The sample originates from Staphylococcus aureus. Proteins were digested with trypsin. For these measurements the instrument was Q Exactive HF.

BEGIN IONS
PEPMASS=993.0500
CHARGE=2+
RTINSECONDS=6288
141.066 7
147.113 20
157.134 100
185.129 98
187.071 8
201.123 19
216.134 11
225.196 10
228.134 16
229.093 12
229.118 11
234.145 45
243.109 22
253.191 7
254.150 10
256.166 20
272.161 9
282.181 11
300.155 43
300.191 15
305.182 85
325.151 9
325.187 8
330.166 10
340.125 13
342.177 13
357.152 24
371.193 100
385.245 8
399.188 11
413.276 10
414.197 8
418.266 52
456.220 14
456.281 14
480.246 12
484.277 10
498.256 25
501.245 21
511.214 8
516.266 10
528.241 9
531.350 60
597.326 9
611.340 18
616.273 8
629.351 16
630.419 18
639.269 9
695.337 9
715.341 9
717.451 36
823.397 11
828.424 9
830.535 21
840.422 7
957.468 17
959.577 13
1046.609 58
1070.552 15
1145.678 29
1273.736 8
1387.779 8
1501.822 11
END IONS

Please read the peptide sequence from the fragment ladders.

Converting the precursor at m/z 993.0500 (2+) to neutral mass gives 1984.085 Da.

From the C-terminus, the y series, with water plus one proton (19.018) as its origin:
y1 147.113: +128.095 = K
y2 234.145: +87.032 = S
y3 305.182: +71.037 = A
y4 418.266: +113.084 = L/I
y5 531.350: +113.084 = L/I
y6 630.419: +99.069 = V
y7 717.451: +87.032 = S
y8 830.535: +113.084 = L/I
y9 959.577: +129.042 = E
y10 1046.609: +87.032 = S
y11 1145.678: +99.069 = V
y12 1273.736: +128.058 = Q
y13 1387.779: +114.043 = N
y14 1501.822: +114.043 = N
Gap between the last y ion and the whole peptide (MH+): 483.27 = a gap that this step does not resolve

b series read N-terminus first; origin at a proton (1.007):
b2 185.129: +184.122 = maybe A + L/I; order not shown
b3 256.166: +71.037 = A
b4 371.193: +115.027 = D
b5 484.277: +113.084 = L/I
b ion 840.422: +356.145 = a gap that this step does not resolve

The steps fix {184.122}ADLNNQVSELSVLLASK, where a mass stands for residues that they leave open. Leu and Ile weigh the same, so both are written L.

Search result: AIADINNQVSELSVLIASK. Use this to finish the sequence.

184.122 = AI (calculated 184.121)
Its calculated mass is 1984.084 Da, and the precursor gives 1984.085.

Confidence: 99%
Peak labels: 147.113 y1, 157.134 a2, 185.129 b2, 187.071 internal AD, 201.123 internal LS, 216.134 y2-18, 228.134 internal IN, 229.093 internal NN, 229.118 internal DI, 234.145 y2, 243.109 internal NQ, 254.150 internal IAS-18, 256.166 b3, 272.161 internal IAS, 282.181 internal LSV-18, 300.155 internal IAD, 300.191 internal LSV, 305.182 y3, 330.166 internal SEL, 342.177 internal INN, 357.152 internal NNQ, 371.193 b4, 385.245 internal LIAS, 413.276 internal LSVL, 414.197 internal ADIN, 418.266 y4, 456.220 internal NNQV, 456.281 a5, 484.277 b5, 531.350 y5, 630.419 y6, 695.337 b7-17, 717.451 y7, 823.397 b8-17, 830.535 y8, 840.422 b8, 959.577 y9, 1046.609 y10, 1145.678 y11, 1273.736 y12, 1387.779 y13, 1501.822 y14